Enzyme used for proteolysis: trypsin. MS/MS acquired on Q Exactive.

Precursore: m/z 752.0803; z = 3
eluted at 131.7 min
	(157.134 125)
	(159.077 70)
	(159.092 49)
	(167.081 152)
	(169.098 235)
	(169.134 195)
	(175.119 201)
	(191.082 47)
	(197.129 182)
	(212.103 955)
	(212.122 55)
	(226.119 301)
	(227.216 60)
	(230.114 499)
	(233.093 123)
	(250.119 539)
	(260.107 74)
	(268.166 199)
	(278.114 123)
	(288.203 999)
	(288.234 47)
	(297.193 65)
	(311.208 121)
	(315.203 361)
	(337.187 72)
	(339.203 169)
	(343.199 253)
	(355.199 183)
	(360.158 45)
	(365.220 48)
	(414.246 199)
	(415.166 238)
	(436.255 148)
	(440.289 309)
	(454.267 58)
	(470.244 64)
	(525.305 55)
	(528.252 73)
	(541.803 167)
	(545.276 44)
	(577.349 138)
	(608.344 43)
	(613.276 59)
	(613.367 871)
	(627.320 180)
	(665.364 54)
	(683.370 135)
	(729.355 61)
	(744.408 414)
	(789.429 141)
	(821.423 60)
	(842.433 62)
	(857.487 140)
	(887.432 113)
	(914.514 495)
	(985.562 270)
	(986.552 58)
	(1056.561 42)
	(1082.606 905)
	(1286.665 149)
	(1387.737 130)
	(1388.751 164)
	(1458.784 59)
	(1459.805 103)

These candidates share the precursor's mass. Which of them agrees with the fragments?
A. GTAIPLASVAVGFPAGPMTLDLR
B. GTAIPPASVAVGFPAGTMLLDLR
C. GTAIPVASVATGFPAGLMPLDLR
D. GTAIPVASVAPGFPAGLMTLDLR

It's C: GTAIPVASVATGFPAGLMPLDLR. Matched ions (b and y): 5 for A, 7 for B, 14 for C and 7 for D.

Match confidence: 0.99
Matched peaks:
159.077  b2
169.098  internal-PA
169.134  internal-PV-CO
175.119  y1
197.129  internal-PV
212.103  b3-H2O
226.119  internal-PAG
230.114  b3
268.166  internal-PVA
288.203  y2
315.203  a4
339.203  internal-PAGL
343.199  b4
355.199  internal-PVAS
454.267  internal-PVASV
470.244  internal-PAGLM
525.305  internal-PVASVA
541.803  y10 2+
613.367  y5
744.408  y6
857.487  y7
914.514  y8
985.562  y9
1082.606  y10
1387.737  y13
1388.751  y13 iso1
1458.784  y14